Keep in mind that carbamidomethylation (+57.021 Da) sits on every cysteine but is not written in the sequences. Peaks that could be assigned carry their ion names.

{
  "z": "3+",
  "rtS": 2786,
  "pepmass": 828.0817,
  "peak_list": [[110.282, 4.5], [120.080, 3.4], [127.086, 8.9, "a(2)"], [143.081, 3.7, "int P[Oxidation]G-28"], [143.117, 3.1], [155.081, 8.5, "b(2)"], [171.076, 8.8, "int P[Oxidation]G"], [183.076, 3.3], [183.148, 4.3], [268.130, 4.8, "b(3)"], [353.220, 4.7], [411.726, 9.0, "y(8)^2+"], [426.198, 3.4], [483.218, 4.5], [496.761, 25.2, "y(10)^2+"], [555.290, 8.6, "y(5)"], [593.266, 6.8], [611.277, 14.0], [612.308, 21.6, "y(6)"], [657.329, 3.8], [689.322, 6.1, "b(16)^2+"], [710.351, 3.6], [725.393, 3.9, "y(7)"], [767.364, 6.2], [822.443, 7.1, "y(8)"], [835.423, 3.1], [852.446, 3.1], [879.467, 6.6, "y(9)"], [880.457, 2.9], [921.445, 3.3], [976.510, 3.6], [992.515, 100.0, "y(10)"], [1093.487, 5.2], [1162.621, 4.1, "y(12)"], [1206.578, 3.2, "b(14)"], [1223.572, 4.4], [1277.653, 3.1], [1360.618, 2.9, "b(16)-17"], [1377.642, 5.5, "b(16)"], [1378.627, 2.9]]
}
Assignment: GPP[Oxidation]GP[Oxidation]VGPSGKDGANGIP[Oxidation]GPIGP[Oxidation]P[Oxidation]GPR [very weak]; alternatively GPP[Oxidation]GPVGP[Oxidation]SGKDGANGIP[Oxidation]GPIGP[Oxidation]P[Oxidation]GPR [very weak]; alternatively GPP[Oxidation]GP[Oxidation]VGPSGKDGANGIP[Oxidation]GPIGPP[Oxidation]GP[Oxidation]R [very weak]; alternatively GPP[Oxidation]GPVGP[Oxidation]SGKDGANGIP[Oxidation]GPIGPP[Oxidation]GP[Oxidation]R [very weak]
The doubt is over which residue is modified.

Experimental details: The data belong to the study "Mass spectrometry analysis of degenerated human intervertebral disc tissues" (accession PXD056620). Sample from Homo sapiens. Degenerated human intervertebral disc tissues from patients undergoing surgery for low back pain were graded histologically as mild or severe degeneration. Label-free proteomics compared protein abundance between the two groups, with matched plasma also analysed. Conditions of this sample: material: intervertebral disc; clinical group: degenerative disc disease. Cleavage enzyme: trypsin. Instrument and fragmentation method: Q Exactive HF, HCD.